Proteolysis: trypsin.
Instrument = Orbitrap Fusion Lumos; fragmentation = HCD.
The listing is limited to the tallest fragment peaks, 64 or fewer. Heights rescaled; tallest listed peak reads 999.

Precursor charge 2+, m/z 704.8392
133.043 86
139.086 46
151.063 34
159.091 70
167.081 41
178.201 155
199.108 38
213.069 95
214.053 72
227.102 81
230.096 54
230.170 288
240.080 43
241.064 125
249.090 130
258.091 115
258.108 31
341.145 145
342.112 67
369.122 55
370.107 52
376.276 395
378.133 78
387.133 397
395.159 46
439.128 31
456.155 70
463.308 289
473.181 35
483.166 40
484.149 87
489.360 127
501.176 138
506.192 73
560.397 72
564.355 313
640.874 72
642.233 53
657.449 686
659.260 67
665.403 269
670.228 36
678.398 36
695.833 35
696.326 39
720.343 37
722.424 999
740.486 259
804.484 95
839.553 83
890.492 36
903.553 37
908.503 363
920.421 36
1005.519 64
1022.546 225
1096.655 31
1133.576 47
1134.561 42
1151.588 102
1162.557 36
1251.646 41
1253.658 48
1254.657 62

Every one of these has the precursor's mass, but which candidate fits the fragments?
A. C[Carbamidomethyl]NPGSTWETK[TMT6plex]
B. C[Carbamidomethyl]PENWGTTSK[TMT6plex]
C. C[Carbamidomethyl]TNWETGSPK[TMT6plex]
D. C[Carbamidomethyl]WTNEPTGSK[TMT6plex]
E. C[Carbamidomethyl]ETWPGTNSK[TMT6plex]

Which one? B, C[Carbamidomethyl]PENWGTTSK[TMT6plex]. The b and y ion matches total 1 for A, 11 for B, 1 for C, 2 for D and 3 for E.

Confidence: 99%
Peak annotations:
  376.276 y1
  463.308 y2
  564.355 y3
  665.403 y4
  722.424 y5
  908.503 y6
  1022.546 y7
  1151.588 y8
  258.091 b2
  387.133 b3
  501.176 b4
  890.492 y6-H2O
  1005.519 y7-NH3
  1133.576 y8-H2O
  1134.561 y8-NH3
  240.080 b2-H2O
  369.122 b3-H2O
  483.166 b4-H2O
  484.149 b4-NH3
  670.228 b5-NH3
  133.043 a1
  230.096 a2
  473.181 a4
  695.833 precursor-H2O++
  696.326 precursor-NH3++
  199.108 PE-CO internal
  227.102 PE internal
  341.145 PEN internal
  159.091 imm. W
  230.170 intact tag